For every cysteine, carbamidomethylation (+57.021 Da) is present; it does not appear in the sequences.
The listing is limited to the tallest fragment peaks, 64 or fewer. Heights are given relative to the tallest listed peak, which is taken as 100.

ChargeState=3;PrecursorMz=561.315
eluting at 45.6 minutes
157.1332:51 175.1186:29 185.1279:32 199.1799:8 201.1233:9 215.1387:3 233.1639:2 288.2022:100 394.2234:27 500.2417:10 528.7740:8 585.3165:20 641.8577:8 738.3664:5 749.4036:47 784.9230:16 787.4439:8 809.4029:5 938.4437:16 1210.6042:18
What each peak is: y2 = 288.2022, a2 = 157.1332, y14²⁺ = 749.4036, b2 = 185.1279, y1 = 175.1186, y6²⁺ = 394.2234, y10²⁺ = 585.3165, y15²⁺ = 784.9230, internal-DQ(+0.98)RV = 500.2417, y9²⁺ = 528.7740, y6 = 787.4439, y11²⁺ = 641.8577
Suggested sequence: IASGALLGPDQ(+0.98)RVN(+0.98)LR
Posterior probability: 95%
Modifications: deamidation on Q11 and deamidation on N14
Calculated mass: 1680.9159 Da
Matched intensity: 84%
Backbone bonds with an ion: 8 of 15
Observed mass: 1680.923 Da

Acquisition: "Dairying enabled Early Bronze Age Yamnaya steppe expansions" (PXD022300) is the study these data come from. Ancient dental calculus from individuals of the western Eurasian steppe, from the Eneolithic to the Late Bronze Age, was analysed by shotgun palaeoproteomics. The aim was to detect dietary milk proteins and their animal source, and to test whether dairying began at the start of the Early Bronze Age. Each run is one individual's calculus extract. Experimental condition: organism: Homo sapiens; material: dental calculus (ancient). Enzymatic digestion was performed using trypsin. Note that the instrument was Q Exactive HF.